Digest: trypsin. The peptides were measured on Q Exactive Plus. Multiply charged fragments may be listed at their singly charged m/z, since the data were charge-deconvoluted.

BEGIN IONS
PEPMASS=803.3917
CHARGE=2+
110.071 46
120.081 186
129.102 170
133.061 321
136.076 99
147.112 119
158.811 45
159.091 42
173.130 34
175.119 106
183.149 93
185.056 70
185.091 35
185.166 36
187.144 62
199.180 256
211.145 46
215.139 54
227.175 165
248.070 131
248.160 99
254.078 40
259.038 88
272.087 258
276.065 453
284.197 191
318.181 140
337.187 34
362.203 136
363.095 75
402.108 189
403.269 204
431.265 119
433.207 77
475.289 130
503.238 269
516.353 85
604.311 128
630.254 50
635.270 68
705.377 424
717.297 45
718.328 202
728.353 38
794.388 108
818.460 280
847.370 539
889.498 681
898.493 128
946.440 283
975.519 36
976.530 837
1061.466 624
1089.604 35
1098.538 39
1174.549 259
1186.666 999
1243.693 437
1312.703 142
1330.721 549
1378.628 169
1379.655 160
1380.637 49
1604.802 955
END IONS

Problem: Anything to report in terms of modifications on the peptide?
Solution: The answer is yes: carbamidomethylation on C2.

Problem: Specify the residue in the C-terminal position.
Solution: Lysine, written K.

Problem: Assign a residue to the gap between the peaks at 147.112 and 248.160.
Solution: The two peaks differ by 101.048; this matches threonine (T), residue mass 101.048.

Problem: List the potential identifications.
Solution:
* DC(+57.02)SGPLSALTELNTK [very strong]

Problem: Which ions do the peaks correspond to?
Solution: 129.102 -> y1-18; 147.112 -> y1; 183.149 -> int(PL-28); 187.144 -> int(LT-28); 211.145 -> int(PL); 215.139 -> int(LT); 248.070 -> a2; 248.160 -> y2; 276.065 -> b2; 362.203 -> y3; 363.095 -> b3; 402.108 -> b4-18; 475.289 -> y4; 630.254 -> b6; 705.377 -> y6; 794.388 -> parent-18^2+; 818.460 -> y7; 889.498 -> y8; 976.530 -> y9; 1089.604 -> y10; 1186.666 -> y11; 1243.693 -> y12; 1312.703 -> y13-18; 1330.721 -> y13

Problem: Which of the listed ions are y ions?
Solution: y1, y2, y3, y4, y6, y7, y8, y9, y10, y11, y12 and y13.